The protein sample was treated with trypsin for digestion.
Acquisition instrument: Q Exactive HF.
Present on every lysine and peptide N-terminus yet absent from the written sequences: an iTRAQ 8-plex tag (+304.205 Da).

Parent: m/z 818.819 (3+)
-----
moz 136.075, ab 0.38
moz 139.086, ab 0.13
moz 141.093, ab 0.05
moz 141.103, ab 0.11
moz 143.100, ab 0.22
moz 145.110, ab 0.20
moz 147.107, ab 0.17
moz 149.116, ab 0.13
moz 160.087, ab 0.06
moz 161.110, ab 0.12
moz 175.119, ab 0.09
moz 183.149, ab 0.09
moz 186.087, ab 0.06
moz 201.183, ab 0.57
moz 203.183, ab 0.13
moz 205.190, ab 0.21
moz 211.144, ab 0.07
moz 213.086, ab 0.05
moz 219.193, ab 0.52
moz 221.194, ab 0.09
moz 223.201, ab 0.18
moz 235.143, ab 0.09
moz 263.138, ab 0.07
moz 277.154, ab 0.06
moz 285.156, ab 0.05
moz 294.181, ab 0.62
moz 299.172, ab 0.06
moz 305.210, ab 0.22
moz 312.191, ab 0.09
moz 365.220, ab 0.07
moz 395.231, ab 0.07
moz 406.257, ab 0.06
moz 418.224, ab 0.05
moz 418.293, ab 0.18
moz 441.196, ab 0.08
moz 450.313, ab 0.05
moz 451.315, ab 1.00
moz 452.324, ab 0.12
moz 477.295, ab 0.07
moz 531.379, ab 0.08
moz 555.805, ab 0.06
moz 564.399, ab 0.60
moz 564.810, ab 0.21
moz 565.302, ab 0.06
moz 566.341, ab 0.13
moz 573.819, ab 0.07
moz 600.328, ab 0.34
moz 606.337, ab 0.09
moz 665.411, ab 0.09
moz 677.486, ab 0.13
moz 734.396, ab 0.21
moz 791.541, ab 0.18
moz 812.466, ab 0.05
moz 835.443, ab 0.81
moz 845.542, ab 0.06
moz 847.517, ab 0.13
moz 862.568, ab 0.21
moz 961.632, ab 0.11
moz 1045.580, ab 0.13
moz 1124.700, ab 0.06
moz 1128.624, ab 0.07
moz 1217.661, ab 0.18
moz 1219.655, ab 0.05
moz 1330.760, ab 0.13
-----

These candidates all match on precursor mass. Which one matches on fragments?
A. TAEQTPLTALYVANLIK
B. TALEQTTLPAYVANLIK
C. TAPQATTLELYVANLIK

Choice A, TAEQTPLTALYVANLIK. The b and y ions that match come to 15 for A, 10 for B and 11 for C.

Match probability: 0.99
Annotation:
136.08  immonium Y
183.15  int. PL-28
186.09  int. AN
211.14  int. PL
235.14  int. YV-28
263.14  int. YV
277.15  int. LY
285.16  int. VAN
294.18  int. TPL-18
299.17  int. ANL
305.21  intact tag
312.19  int. TPL
406.26  b1
451.32  y1
477.30  b2
564.40  y2
606.34  b3
677.49  y3
734.40  b4
791.54  y4
835.44  b5
845.54  y5-17
862.57  y5
961.63  y6
1045.58  b7
1124.70  y7
1128.62  b8-18
1217.66  b9
1330.76  b10